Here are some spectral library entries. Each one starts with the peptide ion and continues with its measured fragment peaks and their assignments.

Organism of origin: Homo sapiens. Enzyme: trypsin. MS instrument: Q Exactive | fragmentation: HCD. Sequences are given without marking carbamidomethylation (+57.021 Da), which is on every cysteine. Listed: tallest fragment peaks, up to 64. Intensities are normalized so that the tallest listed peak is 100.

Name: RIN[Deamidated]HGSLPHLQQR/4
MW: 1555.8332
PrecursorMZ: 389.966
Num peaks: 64
110.072 100 immonium H
110.079 2
112.087 5 immonium R-NH3
113.132 2
116.071 3
129.102 6
149.023 42
157.109 3 y1-H2O+
167.034 40
167.055 3
173.128 2
175.119 15 y1+
185.165 2
207.125 10 int. PH-CO
210.026 2
223.064 10
235.118 10 int. PH
238.639 10
239.137 2
240.134 3
247.645 23
252.637 8 b4-H2O++
261.643 21 b4++
270.191 2 b2+
272.664 2 y4++
279.159 53
290.153 3 b5++
299.062 5
303.177 10 y2+
313.235 6
315.661 2
323.181 2
324.664 8 b6-H2O++
329.182 2
333.669 11 b6++
338.514 3 b9+++
341.189 17 y5++
341.696 3
355.072 2
367.209 8 b3-H2O+
368.194 2 b3-NH3+
372.199 2
376.214 9 b10+++
380.712 3
381.207 19 b7-H2O++
384.232 2
385.219 39 b3+
385.462 8 p-H2O++++
385.712 5 p-NH3++++
396.200 2
413.225 5 y3-H2O+
414.209 7 y3-NH3+
431.236 36 y3+
493.268 3
507.263 3 b9++
509.286 2 y9-H2O++
518.289 10 y9++
544.319 52 y4+
666.329 3 b6+
681.384 10 y5+
751.432 2
761.408 5 b7-H2O+
778.433 26 y6+
779.419 21 b7+
Estimated confidence: very high